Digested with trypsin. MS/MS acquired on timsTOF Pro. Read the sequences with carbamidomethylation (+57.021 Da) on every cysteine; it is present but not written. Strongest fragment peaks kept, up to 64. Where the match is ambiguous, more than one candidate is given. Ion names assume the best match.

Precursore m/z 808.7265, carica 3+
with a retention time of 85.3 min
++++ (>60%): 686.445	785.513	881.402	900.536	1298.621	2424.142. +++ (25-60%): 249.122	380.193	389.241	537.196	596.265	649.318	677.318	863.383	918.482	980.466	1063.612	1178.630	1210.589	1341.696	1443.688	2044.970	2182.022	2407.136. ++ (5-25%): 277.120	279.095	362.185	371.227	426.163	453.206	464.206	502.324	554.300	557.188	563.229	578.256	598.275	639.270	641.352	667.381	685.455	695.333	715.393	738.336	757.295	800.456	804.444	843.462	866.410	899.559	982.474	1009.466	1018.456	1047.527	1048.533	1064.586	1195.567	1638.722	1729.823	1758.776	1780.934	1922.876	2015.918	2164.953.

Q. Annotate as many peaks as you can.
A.
- y4, 554.300
- y5, 667.381
- y6, 804.444
- y7, 918.482
- y8, 1047.527
- y9, 1210.589
- y10^2, 649.318
- y14, 1729.823
- y17, 2044.970
- y18, 2182.022
- b3, 380.193
- b5, 596.265
- b6, 695.333
- b8, 881.402
- b9, 980.466
- b18, 2164.953
- b3-H2O, 362.185
- b5-H2O, 578.256
- b6-H2O, 677.318
- b8-H2O, 863.383
- b17-H2O, 2015.918
- p, 2424.142
- int. HSEV, 453.206
- y8+i, 1048.533

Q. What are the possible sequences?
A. ELHSEVDAVFSYENHLYMIK
Estimated confidence: near certain
Likely co-fragmented peptide: EFYDYDVALIELK (2+), giving b2 277.120, y3 389.241, y4 502.324, y6 686.445, y7 785.513, y8 900.536, y10 1178.630, y11 1341.696